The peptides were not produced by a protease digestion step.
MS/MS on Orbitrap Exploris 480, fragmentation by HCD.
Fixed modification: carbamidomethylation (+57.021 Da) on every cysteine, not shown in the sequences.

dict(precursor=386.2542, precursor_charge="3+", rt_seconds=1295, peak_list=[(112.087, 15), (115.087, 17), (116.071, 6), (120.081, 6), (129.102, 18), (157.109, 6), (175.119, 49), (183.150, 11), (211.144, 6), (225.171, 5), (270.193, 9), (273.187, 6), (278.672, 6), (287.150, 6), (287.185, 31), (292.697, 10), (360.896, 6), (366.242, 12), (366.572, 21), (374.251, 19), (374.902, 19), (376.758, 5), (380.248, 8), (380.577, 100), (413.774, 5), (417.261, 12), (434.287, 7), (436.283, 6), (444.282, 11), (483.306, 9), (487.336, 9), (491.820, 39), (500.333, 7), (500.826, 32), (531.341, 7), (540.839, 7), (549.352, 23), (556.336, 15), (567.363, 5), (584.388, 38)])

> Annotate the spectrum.
175.119 y(1) +R, 374.251 y(3) +AK, 487.336 y(4) +L, 584.388 y(5) +P, 292.697 y(5)++, 444.282 y(7)++ +FR, 500.826 y(8)++ +L, 270.193 b(2) +RL, 417.261 b(3) +F, 287.185 b(4)++ +R, 491.820 b(8)++, 157.109 y(1)-H2O, 567.363 y(5)-NH3, 556.336 b(4)-NH3, 278.672 b(4)-NH3++, 483.306 b(8)-NH3++, 380.248 precursor-H2O+++, 380.577 precursor-NH3+++, 183.150 int(PL-CO), 211.144 int(PL), 112.087 Imm-R-NH3, 120.081 Imm-F

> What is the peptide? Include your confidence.
RLFRPLAKR, high